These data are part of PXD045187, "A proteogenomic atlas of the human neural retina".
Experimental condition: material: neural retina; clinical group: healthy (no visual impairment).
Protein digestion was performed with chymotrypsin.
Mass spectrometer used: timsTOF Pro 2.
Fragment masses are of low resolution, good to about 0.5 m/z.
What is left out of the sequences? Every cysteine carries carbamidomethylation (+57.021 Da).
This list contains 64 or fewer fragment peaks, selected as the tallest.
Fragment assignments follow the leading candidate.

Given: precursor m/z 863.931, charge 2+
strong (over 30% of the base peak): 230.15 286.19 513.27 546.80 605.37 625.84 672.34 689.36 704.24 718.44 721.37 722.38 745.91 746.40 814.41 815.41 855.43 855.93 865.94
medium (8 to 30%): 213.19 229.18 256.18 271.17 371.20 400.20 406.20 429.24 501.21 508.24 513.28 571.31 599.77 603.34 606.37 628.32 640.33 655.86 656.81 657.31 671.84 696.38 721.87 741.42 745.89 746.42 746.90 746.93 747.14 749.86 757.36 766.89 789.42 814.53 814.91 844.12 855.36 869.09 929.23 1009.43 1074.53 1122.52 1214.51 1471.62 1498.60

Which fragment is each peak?
605.37 = y5, 718.44 = y6, 671.84 = y11(2+), 721.37 = y12(2+), 814.41 = y13(2+), 286.19 = b2, 628.32 = b5, 757.36 = b6, 1009.43 = b8, 1122.52 = b9, 689.36 = b11(2+), 745.91 = b12(2+), 789.42 = b13(2+)

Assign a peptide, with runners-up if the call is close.
VWVNEEDHLRVISM 0.99

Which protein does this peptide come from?
Creatine kinase B-type (CKB, P12277), residues 227 to 240; number of other genes with the same peptide: 1.

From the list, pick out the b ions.
b2, b5, b6, b8, b9, b11, b12 and b13.